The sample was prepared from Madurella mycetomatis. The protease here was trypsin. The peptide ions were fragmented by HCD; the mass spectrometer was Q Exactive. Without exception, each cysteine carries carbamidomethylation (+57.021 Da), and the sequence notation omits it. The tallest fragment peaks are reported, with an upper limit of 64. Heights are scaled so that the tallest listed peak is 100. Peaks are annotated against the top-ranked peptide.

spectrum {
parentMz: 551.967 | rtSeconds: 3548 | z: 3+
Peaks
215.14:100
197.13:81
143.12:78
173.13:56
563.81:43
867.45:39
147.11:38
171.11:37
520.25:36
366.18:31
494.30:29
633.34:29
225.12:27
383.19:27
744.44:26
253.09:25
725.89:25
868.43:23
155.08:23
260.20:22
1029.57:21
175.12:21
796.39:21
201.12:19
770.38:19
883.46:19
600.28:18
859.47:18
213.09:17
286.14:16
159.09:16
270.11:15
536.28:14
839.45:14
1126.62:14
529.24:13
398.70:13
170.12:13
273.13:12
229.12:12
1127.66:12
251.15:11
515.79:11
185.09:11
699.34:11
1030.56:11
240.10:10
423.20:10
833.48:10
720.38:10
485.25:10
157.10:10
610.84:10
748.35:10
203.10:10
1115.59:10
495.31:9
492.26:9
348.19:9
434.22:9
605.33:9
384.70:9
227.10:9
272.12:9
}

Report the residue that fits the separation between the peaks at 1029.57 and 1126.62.
A difference of 97.05 is observed; it matches proline (P), residue mass 97.05.

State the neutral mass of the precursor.
1652.879 Da, where the mass equals 3 times (m/z − 1.00728).

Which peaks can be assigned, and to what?
y1+: 147.11
y2+: 260.20
y4+: 494.30
y6+: 744.44
y7+: 859.47
y9+: 1029.57
y10+: 1126.62
y10++: 563.81
b2-H2O+: 225.12
a2+: 215.14
internal DPG: 270.11
internal GLD: 286.14
internal LYA: 348.19
internal IDH: 366.18
internal GLDP: 383.19
internal GIDH: 423.20
internal HLYA: 485.25
internal PGIDH: 520.25
internal DHLY: 529.24
internal PGIDHL: 633.34

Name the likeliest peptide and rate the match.
EIGLDPGIDHLYAIK [99%]

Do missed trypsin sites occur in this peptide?
Zero missed sites.